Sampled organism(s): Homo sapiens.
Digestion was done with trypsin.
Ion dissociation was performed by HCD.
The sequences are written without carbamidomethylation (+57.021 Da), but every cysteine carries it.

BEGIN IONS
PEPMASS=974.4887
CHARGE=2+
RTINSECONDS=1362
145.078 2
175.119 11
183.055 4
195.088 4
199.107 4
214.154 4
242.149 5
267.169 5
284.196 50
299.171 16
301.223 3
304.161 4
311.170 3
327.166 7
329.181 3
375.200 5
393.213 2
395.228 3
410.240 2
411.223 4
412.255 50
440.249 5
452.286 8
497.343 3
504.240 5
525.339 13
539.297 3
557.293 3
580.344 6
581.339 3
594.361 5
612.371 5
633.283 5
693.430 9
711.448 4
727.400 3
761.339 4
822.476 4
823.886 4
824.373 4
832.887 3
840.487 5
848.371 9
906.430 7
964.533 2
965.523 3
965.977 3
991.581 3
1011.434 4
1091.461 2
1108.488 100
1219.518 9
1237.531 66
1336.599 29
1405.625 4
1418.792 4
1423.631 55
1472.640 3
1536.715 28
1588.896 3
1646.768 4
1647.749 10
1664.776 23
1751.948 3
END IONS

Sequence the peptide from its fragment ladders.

With m/z 974.4887 and charge 2+, the precursor has a neutral mass of 1946.963 Da.

y-ion ladder, read starting at the C-terminus, from H2O plus a proton (19.018):
y1 175.119: +156.101 = R
y2 304.161: +129.042 = E
y3 375.200: +71.039 = A
y4 504.240: +129.040 = E
y5 633.283: +129.043 = E
y6 761.339: +128.056 = Q
y7 848.371: +87.032 = S
y8 1011.434: +163.063 = Y
y9 1108.488: +97.054 = P
y10 1237.531: +129.043 = E
y11 1336.599: +99.068 = V
y12 1423.631: +87.032 = S
y13 1536.715: +113.084 = L/I
y14 1664.776: +128.061 = Q
The gap from the last y ion to the whole peptide (MH+) is 283.19, which corresponds to an unresolved gap

The b series goes from the N-terminus, and its starting value is a proton (1.007):
b? 284.196: +283.189 = an unresolved gap
b? 412.255: +128.059 = Q
b? 525.339: +113.084 = L/I
b? 612.371: +87.032 = S
b? 840.487: +228.116 = possibly D + L/I, or E + V (order not shown)

These singly charged ions give only part of the sequence: <283.189>QLSVEPYSQEEAER. Any L could be I.

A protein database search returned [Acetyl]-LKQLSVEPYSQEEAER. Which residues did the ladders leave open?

[Acetyl]-LK accounts for the 283.189 gap (calc. 283.190).
The peptide's calculated mass is 1946.959 Da.

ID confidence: 98%
Matched peaks: 1108.49 y_9+; 1237.53 y_10+; 1423.63 y_12+; 284.20 b_2+; 412.26 b_3+; 1336.60 y_11+; 1536.72 y_13+; 1664.78 y_14+; 525.34 b_4+; 175.12 y_1+; 1647.75 y_14-NH3+; 848.37 y_7+; 693.43 b_6-H2O+; 1219.52 y_10-H2O+; 375.20 y_3+; 840.49 b_7+; 504.24 y_4+; 242.15 internal-QL; 612.37 b_5+; 594.36 b_5-H2O+; 633.28 y_5+; 267.17 b_2-NH3+; 761.34 y_6+; 823.89 y_14-H2O++; 822.48 b_7-H2O+; 1405.63 y_12-H2O+; 824.37 y_14-NH3++; 304.16 y_2+; 1011.43 y_8+; 1646.77 y_14-H2O+; 214.15 internal-QL-CO; 497.34 a_4+; 965.98 precursor-NH3++; 329.18 internal-QLS; 311.17 internal-QLS-H2O; 395.23 b_3-NH3+; 832.89 y_14++; 1091.46 y_9-NH3+